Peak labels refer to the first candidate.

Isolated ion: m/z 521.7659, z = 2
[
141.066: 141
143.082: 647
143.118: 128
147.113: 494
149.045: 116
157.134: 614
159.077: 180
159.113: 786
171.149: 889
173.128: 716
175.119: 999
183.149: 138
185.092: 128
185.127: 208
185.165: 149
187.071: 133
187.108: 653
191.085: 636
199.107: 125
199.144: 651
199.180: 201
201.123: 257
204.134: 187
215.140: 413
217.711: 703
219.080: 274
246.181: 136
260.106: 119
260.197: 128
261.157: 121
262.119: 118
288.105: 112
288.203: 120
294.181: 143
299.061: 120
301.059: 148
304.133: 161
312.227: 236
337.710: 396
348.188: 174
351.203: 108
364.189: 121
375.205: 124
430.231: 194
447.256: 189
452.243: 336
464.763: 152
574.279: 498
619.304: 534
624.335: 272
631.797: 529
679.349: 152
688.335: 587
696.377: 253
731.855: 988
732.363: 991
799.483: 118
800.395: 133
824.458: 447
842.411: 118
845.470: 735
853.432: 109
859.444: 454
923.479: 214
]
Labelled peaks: 147.113 y1 +K, 261.157 y2 +N, 348.188 y3 +S, 624.335 y5 +YL, 824.458 y7 +SL, 219.080 b2 +SM, 288.105 b3-H2O, 191.085 a2
Proposed sequence: SMSLYLSNK, 0.90
Mods: none | Chemical formula: C45H75N11O15S | Calculated monoisotopic mass: 1041.5165 Da | Mass error: +0.7 ppm | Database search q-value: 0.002 | Source protein: Conserved oligomeric Golgi complex subunit 3 (COG3, E1BGA6) | Residues: 770-778 | Species: Bos taurus

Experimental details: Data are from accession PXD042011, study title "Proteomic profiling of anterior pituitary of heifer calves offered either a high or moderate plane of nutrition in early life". Biological source: Bos taurus. Experimental condition: material: anterior pituitary; treatment: high plane of nutrition; time: 21 weeks of age. The digest was prepared with trypsin. Peptides were fragmented with HCD and the spectra were recorded on Q Exactive HF.